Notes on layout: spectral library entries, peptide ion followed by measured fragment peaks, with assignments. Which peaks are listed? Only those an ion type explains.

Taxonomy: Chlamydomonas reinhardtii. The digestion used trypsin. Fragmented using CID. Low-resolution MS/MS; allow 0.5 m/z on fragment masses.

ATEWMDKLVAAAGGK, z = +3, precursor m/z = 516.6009
    '344.1' '56' = y8++
    '403.6' '581' = y5
    '404.7' '78' = y5 M+1
    '465.6' '80' = y10++
    '479.7' '325' = b8-H2O++
    '530.9' '100' = y11++
    '537.9' '380' = b9++
    '573.5' '999' = y7 or b10++
    '619.3' '57' = b5
    '623.9' '219' = y12++
    '644.4' '90' = b12++
    '686.5' '84' = y8
    '688.4' '501' = y13++
    '734.3' '61' = b6
    '739.1' '107' = y14++
    '862.4' '171' = b7
    '863.4' '79' = b7 M+1
    '975.5' '454' = b8
    '976.4' '280' = b8 M+1
    '1074.5' '62' = b9
    '1075.5' '44' = b9 M+1
Posterior probability: 99%

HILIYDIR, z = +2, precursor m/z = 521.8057
    '251.3' '241' = b2
    '288.3' '805' = y2
    '346.3' '90' = b3-H2O
    '477.4' '151' = b4
    '512.4' '372' = prec-H2O++
    '566.3' '108' = y4
    '679.3' '173' = y5
    '755.4' '999' = b6
    '756.3' '335' = b6 M+1
    '792.4' '824' = y6
    '793.4' '292' = y6 M+1
    '905.5' '106' = y7
Posterior probability: 99%